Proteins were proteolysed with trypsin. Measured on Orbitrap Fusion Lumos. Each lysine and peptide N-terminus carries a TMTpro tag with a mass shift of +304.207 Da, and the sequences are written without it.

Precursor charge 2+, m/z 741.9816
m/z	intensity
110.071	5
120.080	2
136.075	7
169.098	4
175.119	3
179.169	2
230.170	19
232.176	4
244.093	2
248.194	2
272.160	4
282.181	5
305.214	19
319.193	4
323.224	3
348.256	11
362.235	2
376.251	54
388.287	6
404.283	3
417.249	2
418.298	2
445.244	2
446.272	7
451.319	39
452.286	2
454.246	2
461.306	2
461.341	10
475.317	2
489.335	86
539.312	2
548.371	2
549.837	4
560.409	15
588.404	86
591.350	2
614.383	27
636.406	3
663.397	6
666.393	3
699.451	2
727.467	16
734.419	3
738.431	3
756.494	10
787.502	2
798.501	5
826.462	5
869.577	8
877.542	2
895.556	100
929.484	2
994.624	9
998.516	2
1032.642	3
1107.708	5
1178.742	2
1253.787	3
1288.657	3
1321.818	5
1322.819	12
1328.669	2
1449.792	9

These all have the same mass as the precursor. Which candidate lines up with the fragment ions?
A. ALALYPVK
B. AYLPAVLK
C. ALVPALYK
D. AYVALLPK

C fits best. The b and y ions that match come to 6 for A, 5 for B, 13 for C and 6 for D.

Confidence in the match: 0.99
Peak annotations:
| m/z | ion |
|---|---|
| 451.319 | y1 |
| 614.383 | y2 |
| 727.467 | y3 |
| 798.501 | y4 |
| 895.556 | y5 |
| 994.624 | y6 |
| 1107.708 | y7 |
| 376.251 | b1 |
| 489.335 | b2 |
| 588.404 | b3 |
| 756.494 | b5 |
| 869.577 | b6 |
| 1032.642 | b7 |
| 348.256 | a1 |
| 461.341 | a2 |
| 560.409 | a3 |
| 169.098 | int. PA |
| 282.181 | int. PAL |
| 445.244 | int. PALY |
| 136.075 | Y immonium |
| 305.214 | whole tag |